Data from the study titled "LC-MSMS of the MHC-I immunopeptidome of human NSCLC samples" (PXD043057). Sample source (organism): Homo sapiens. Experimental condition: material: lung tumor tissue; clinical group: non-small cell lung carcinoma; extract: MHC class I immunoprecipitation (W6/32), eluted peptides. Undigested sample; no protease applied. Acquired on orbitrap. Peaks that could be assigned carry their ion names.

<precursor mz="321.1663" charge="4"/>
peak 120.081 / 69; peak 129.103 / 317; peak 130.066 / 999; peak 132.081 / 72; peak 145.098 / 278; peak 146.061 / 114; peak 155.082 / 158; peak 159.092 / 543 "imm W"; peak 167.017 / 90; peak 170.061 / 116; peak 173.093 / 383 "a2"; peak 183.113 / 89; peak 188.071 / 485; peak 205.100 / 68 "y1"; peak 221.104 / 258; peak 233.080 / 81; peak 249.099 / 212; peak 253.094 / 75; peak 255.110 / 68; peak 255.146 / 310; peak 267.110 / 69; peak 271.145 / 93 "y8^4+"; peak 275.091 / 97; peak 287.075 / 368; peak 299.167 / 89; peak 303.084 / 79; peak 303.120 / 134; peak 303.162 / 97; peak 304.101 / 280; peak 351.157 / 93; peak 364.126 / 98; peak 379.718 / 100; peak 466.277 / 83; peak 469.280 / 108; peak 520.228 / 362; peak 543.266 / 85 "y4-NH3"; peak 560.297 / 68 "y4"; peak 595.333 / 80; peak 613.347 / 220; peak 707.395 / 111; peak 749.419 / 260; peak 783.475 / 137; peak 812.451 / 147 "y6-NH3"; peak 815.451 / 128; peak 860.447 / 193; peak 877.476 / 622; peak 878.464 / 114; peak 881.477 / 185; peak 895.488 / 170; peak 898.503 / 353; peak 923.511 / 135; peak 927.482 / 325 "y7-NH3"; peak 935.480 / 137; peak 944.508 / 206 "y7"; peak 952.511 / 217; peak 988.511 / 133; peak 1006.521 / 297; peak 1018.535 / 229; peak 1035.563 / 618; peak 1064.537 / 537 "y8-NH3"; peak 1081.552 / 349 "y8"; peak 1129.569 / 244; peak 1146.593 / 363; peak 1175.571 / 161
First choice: AEHDRIARQW
Estimated confidence: highly likely, 90%
Formula: C55H84N20O16; Calculated mass: 1280.6374 Da; Precursor mass error: -1.0 ppm; Protein match: Ubiquitin-conjugating enzyme E2 E3 (UBE2E3, Q969T4); Position in protein: 192-201; Organism: Homo sapiens; Measured neutral mass: 1280.636 Da